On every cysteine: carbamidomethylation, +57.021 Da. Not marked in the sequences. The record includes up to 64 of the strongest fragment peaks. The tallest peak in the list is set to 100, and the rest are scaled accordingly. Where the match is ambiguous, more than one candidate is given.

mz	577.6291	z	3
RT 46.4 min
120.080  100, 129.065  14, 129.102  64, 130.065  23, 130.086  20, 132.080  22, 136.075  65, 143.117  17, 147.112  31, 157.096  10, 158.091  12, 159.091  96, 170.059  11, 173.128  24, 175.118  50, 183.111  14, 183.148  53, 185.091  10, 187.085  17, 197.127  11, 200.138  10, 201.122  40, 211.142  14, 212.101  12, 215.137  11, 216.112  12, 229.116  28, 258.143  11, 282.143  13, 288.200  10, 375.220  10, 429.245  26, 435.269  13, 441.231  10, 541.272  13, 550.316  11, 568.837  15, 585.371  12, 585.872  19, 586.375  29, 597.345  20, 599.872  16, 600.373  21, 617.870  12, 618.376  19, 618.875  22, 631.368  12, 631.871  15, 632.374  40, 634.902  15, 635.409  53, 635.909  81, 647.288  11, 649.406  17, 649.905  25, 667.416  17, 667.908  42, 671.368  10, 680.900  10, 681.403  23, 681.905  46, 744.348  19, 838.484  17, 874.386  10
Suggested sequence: LDTPSSYEGALTAHLR, 0.90
Mods: none; Chemical formula: C75H119N21O26; Error: +1.1 ppm; Bonds covered: 5 of 15; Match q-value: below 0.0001
Fragment matches:
120.080  100 ?, 129.065  14 ?, 129.102  64 ?, 130.065  23 ?, 130.086  20 ?, 132.080  22 ?, 136.075  65 Y immonium, 143.117  17 ?, 147.112  31 ?, 157.096  10 ?, 158.091  12 y1-NH3, 159.091  96 ?, 170.059  11 ?, 173.128  24 ?, 175.118  50 y1, 183.111  14 ?, 183.148  53 ?, 185.091  10 ?, 187.085  17 ?, 197.127  11 ?, 200.138  10 ?, 201.122  40 a2, 211.142  14 ?, 212.101  12 ?, 215.137  11 ?, 216.112  12 ?, 229.116  28 b2, 258.143  11 ?, 282.143  13 ?, 288.200  10 y2, 375.220  10 ?, 429.245  26 ?, 435.269  13 ?, 441.231  10 ?, 541.272  13 ?, 550.316  11 ?, 568.837  15 ?, 585.371  12 ?, 585.872  19 ?, 586.375  29 ?, 597.345  20 y5, 599.872  16 ?, 600.373  21 ?, 617.870  12 ?, 618.376  19 ?, 618.875  22 ?, 631.368  12 ?, 631.871  15 ?, 632.374  40 ?, 634.902  15 ?, 635.409  53 ?, 635.909  81 ?, 647.288  11 ?, 649.406  17 ?, 649.905  25 ?, 667.416  17 ?, 667.908  42 ?, 671.368  10 ?, 680.900  10 ?, 681.403  23 ?, 681.905  46 ?, 744.348  19 ?, 838.484  17 y8, 874.386  10 ?

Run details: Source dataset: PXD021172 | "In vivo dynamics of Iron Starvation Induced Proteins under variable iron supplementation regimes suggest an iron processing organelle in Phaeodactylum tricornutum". Taxon: Phaeodactylum tricornutum. Experimental condition: material: cells. The protein sample was treated with trypsin for digestion. MS used: Q Exactive Plus.